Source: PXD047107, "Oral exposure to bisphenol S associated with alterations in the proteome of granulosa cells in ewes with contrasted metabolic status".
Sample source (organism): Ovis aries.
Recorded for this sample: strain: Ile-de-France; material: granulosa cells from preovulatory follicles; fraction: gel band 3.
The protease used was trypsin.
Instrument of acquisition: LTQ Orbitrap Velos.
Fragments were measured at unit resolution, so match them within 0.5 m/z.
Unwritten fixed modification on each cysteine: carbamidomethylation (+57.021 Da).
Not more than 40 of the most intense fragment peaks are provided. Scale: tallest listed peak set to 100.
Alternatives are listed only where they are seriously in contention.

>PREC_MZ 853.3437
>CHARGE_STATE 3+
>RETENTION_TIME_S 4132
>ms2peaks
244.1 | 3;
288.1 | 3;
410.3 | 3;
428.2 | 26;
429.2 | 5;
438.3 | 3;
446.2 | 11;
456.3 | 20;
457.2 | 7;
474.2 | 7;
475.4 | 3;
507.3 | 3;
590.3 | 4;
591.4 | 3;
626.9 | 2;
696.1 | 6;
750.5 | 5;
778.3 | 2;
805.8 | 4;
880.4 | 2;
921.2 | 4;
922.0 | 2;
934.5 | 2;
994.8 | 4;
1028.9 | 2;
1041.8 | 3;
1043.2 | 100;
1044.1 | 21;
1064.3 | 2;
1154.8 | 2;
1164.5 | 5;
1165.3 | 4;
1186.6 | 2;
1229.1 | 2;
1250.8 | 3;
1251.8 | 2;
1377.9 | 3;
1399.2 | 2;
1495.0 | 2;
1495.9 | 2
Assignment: ETGWPFCADEDWGEKCPSGCR[Methyl]
Reliability: likely
Could also be: ETGWPFCADEDWGE[Methyl]KCPSGCR, long shot
These differ only in where the modification sits.
Assigned peaks, taking the likeliest candidate:
m/z 288.1: b3
m/z 446.2: a4
m/z 456.3: y11^3+ or b4-H2O
m/z 474.2: b4
m/z 590.3: y5
m/z 750.5: y6
m/z 921.2: y15^2+
m/z 1043.2: y17^2+
m/z 1164.5: y19^2+